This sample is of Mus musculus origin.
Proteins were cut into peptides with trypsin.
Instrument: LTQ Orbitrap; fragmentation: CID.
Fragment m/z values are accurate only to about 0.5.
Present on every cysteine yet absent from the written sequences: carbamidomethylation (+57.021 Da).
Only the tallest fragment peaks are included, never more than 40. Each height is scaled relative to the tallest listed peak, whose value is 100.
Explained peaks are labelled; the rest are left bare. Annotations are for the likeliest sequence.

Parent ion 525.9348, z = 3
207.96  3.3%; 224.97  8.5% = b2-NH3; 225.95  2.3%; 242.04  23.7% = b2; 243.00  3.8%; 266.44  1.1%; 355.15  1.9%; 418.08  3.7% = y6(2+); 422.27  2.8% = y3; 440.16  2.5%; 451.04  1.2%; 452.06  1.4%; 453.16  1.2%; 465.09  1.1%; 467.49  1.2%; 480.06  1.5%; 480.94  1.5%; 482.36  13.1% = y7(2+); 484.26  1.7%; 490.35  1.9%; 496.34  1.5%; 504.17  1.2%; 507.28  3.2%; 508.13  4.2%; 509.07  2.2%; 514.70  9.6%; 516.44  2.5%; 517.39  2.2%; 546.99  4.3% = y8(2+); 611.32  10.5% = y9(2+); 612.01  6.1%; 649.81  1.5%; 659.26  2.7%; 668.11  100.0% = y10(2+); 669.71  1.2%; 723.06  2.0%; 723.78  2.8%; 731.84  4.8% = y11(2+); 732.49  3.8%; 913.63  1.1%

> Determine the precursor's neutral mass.
The m/z less the proton mass (1.00728), all multiplied by 3, is 1574.783 Da.

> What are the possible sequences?
1. LQLEEERQKCSR | 99%

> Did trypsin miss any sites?
2; cleavage was missed after R7 and K9.

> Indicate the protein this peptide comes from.
Leucine-rich repeat flightless-interacting protein 2 (Lrrfip2, Q91WK0), residues 283 to 294.

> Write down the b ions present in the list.
b2.